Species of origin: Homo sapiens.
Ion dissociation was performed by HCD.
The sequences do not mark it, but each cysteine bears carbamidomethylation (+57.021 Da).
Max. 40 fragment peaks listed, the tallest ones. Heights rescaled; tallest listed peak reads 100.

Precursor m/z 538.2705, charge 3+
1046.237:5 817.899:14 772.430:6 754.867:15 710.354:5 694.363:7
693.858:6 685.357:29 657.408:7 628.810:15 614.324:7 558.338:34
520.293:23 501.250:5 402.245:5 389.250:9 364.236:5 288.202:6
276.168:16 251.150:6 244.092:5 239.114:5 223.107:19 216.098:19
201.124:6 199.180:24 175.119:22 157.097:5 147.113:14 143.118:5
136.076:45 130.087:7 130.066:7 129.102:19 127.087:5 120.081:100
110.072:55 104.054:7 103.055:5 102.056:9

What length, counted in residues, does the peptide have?
13 amino acid residues.

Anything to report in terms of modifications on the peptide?
The answer is no.

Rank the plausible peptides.
NELNRGDFFMTLR (99%)

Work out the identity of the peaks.
175.119 = y1 | 288.202 = y2 | 389.250 = y3 | 520.293 = y4 | 628.810 = y10 2+ | 685.357 = y11 2+ | 244.092 = b2 | 216.098 = a2 | 102.056 = immonium E | 104.054 = immonium M | 120.081 = immonium F

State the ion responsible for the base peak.
At m/z 120.081 the ion is immonium F, which denotes the immonium ion of phenylalanine.

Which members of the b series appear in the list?
b2.

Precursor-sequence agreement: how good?
From the calculated m/z, 538.2682, an error of +4.3 ppm follows.